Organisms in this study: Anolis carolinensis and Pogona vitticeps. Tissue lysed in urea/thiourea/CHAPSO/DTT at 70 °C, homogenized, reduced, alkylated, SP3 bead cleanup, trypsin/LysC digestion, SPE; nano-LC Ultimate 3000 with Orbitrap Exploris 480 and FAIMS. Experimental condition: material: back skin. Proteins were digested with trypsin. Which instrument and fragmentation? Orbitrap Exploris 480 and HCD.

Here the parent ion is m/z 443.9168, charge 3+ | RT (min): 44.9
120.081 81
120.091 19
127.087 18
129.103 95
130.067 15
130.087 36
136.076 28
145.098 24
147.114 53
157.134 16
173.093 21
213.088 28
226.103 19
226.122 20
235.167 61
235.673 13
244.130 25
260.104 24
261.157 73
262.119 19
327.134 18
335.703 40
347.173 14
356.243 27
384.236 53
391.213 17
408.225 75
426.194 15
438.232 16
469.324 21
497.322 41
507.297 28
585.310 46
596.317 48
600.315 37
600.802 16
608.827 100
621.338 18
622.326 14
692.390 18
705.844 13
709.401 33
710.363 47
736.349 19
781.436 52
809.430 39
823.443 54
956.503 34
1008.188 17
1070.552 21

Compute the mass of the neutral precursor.
From (m/z − 1.00728) × 3 we get 1328.729 Da.

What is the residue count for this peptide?
11 residues in total.

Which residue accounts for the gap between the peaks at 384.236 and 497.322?
A residue mass of 113.084, that of leucine or isoleucine (L/I), matches the observed gap of 113.086.

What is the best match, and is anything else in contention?
INRIPDNVFNK
Chance of being right: 99%

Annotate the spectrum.
120.081 (immonium F) | 129.103 (y1-H2O) | 130.087 (y1-NH3) | 147.114 (y1) | 213.088 (internal PD) | 244.130 (y2-NH3) | 261.157 (y2) | 262.119 (internal FN) | 327.134 (internal PDN) | 356.243 (a3) | 384.236 (b3) | 408.225 (y3) | 469.324 (a4) | 497.322 (b4) | 507.297 (y4) | 600.315 (y10-NH3++) | 608.827 (y10++) | 621.338 (y5) | 709.401 (b6) | 823.443 (b7)

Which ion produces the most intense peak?
The signal at m/z 608.827 corresponds to y10++, namely the last 10 residues (NRIPDNVFNK), charge 2+.

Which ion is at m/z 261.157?
m/z 261.157 is assigned as y2, that is, the last 2 residues (NK), charge 1+.

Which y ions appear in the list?
y1, y2, y3, y4, y5 and y10.

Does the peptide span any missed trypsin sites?
Yes; the enzyme missed 1, after R3.